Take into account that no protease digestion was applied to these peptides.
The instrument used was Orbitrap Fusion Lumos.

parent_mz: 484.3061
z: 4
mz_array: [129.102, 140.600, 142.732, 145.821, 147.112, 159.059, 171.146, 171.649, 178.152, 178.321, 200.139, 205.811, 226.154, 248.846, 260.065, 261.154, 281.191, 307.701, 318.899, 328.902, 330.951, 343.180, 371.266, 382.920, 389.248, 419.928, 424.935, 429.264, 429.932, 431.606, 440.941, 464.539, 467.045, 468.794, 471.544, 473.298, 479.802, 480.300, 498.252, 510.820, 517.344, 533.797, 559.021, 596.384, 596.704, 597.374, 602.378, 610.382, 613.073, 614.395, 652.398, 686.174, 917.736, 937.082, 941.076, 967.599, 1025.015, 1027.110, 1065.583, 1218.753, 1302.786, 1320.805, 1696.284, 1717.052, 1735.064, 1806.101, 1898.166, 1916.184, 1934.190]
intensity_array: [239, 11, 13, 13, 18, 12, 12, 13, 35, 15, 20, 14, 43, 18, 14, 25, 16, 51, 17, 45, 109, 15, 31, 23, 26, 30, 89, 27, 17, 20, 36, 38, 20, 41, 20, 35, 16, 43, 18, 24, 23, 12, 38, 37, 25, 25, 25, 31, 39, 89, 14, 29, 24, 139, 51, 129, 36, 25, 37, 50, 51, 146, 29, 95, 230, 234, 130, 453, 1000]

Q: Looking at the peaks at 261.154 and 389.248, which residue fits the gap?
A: The match is lysine (K): gap 128.094, residue mass 128.095.

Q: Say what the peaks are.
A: 129.102: y1-H2O+, 147.112: y1+, 200.139: b2+, 261.154: y2+, 307.701: y5++, 389.248: y3+, 440.941: b11+++, 479.802: precursor-H2O++++, 517.344: y4+, 533.797: y9++, 596.704: b15+++, 597.374: y5-NH3+, 610.382: b10++, 614.395: y5+, 652.398: b11-NH3++, 967.599: precursor++, 1302.786: b11-H2O+, 1320.805: b11+, 1717.052: y14-H2O+, 1735.064: y14+, 1934.190: precursor+

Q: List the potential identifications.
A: AKKRKKKSYTTPKKNK 99%

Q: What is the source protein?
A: Ubiquitin-ribosomal protein eS31 fusion protein (RPS27A, P62979, Homo sapiens), residues 77 to 92.